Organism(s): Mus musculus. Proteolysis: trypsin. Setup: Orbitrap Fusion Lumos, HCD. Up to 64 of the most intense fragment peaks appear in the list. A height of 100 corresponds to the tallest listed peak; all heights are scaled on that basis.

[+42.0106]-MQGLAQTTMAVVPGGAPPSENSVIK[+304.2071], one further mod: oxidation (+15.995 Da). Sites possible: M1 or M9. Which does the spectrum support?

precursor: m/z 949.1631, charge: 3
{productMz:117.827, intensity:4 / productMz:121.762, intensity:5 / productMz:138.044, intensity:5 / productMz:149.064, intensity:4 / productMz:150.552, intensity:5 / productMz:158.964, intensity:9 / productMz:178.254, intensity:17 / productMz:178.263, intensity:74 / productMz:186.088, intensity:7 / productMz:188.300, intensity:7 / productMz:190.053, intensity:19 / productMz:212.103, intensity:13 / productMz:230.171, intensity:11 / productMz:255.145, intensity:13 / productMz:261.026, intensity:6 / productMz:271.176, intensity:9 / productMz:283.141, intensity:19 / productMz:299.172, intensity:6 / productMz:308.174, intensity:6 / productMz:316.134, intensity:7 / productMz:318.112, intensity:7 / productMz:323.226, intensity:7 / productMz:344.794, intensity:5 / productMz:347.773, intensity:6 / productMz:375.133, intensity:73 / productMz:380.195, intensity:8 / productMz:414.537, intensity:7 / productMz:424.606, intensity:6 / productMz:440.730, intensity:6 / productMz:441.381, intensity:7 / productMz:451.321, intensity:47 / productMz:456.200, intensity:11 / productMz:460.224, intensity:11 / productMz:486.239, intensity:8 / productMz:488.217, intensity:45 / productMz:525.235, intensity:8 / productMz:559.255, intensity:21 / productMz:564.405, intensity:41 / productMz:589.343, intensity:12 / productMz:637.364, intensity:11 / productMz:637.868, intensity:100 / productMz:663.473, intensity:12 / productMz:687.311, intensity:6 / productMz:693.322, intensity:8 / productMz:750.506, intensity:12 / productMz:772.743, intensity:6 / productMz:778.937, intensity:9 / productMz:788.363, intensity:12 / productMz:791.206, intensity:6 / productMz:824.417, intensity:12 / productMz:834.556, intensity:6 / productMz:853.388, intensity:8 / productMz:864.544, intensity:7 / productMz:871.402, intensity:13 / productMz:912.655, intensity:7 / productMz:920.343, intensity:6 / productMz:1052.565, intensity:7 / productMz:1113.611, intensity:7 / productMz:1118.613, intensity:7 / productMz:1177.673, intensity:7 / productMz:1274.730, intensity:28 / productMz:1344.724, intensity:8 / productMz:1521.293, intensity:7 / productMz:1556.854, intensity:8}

M1 is the modified position, so the peptide reads [+42.0106]-M[+15.9949]QGLAQTTMAVVPGGAPPSENSVIK[+304.2071]. The modification must be on M1, not on M9, to fit b3+ at 375.133, b4+ at 488.217 and b5+ at 559.255.

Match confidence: high
Labelled peaks:
m/z 637.868: y9++
m/z 375.133: b3+
m/z 451.321: y1+
m/z 488.217: b4+
m/z 564.405: y2+
m/z 1274.730: y9+
m/z 559.255: b5+
m/z 190.053: b1+
m/z 283.141: int. PGGA
m/z 212.103: int. PGG
m/z 871.402: b8-H2O+
m/z 589.343: y8++
m/z 788.363: b7+
m/z 750.506: y4+
m/z 663.473: y3+
m/z 460.224: a4+
m/z 778.937: y13++
m/z 1556.854: y13+
m/z 525.235: int. PPSEN
m/z 380.195: int. PGGAP
m/z 186.088: int. QG
m/z 318.112: b2+
m/z 1177.673: y8+
m/z 864.544: y5+
m/z 299.172: int. QGL
m/z 687.311: b6+